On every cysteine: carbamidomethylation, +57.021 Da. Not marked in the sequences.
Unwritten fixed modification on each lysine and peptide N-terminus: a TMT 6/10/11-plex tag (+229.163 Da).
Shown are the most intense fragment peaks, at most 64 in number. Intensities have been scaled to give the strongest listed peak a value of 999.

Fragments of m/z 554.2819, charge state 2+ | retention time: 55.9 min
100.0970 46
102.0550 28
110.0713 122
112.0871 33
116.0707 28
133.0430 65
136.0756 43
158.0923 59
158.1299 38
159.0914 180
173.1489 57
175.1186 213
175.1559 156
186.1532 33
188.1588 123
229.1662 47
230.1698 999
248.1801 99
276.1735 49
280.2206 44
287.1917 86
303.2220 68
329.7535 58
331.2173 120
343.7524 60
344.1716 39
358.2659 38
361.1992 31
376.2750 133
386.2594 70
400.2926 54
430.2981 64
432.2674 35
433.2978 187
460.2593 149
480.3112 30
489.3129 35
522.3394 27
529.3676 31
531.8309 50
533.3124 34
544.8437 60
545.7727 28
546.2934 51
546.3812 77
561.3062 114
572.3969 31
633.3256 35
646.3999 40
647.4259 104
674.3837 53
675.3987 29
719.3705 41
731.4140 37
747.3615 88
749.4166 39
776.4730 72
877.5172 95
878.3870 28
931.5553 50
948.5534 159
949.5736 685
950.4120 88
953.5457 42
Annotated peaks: 112.0871 immonium R-17; 133.0430 immonium C(cam); 158.0923 y1-17; 159.0914 immonium W; 175.1186 y1; 230.1698 intact tag; 287.1917 b1; 344.1716 y2-17; 358.2659 a2; 361.1992 y2; 386.2594 b2; 545.7727 p-17^2; 546.2934 b3; 633.3256 b4; 719.3705 a5; 747.3615 b5
Potential peptides:
1. GVCSNWR	80%

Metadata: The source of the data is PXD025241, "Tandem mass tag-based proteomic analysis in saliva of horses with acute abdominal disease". Material from Equus caballus was analysed. Sample conditions: material: saliva; mixed conditions: acute abdominal disease and healthy horses with pooled internal standard. Protease for the digest: trypsin. The spectra were recorded on Q Exactive Plus.